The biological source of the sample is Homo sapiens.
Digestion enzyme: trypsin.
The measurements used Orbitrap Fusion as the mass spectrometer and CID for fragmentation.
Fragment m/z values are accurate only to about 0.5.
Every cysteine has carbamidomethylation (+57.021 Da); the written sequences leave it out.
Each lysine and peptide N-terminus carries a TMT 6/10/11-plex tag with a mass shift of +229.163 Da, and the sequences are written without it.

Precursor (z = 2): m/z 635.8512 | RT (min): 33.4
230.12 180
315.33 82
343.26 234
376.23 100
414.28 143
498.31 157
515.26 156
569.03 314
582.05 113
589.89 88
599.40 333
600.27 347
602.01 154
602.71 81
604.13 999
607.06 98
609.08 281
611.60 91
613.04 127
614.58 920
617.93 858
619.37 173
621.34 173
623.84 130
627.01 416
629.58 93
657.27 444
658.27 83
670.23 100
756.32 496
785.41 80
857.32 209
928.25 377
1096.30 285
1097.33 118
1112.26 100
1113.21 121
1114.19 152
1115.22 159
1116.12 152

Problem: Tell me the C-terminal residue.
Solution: Arginine [R].

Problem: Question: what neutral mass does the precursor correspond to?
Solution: 1269.688 Da = 2 × (m/z − 1.00728).

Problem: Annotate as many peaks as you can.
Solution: a1 (315.33), b1 (343.26), b2 (414.28), y4 (515.26), y5 (614.58), precursor-18^2+ (627.01), b5 (657.27), b5 isotope (658.27), b6 (756.32), y8 (857.32), y9 (928.25)

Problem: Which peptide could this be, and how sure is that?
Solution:
1. LAGGEVPQDR | 99%

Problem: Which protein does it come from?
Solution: Arylsulfatase L (ARSL, P51690), residues 421 to 430.